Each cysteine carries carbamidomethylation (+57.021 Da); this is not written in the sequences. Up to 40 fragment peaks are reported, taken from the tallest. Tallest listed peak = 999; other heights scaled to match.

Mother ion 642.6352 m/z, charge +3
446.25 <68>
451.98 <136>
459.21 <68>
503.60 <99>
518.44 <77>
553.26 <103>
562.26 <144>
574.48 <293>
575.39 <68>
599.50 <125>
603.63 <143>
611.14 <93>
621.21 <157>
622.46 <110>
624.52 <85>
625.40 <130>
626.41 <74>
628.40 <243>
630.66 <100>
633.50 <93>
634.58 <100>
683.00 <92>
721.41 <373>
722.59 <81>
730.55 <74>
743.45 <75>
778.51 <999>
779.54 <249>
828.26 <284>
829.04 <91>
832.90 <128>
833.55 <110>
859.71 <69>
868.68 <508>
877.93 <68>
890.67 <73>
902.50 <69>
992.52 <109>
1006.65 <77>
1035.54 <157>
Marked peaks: 778.51 = y7+; 868.68 = y17++; 721.41 = y6+; 574.48 = y5+; 779.54 = y7+ isotope; 1035.54 = b10+; 562.26 = b5+; 603.63 = b12++; 451.98 = b9-H2O++; 832.90 = y16++; 633.50 = b6+; 683.00 = y13++; 722.59 = y6+ isotope; 518.44 = b10++; 1006.65 = y9+; 890.67 = b17++; 902.50 = b9-H2O+; 859.71 = y17-H2O++; 459.21 = y4+; 575.39 = y5+ isotope
Best candidate: (carb)-FADNAADTADIGFDAQLK (0.80)

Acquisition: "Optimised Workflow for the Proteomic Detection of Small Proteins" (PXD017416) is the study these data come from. Sample species: Bacillus subtilis subsp. subtilis str. 168. The proteins underwent trypsin digestion. Spectra were acquired by CID fragmentation. MS2 resolution: low (0.5 m/z tolerance).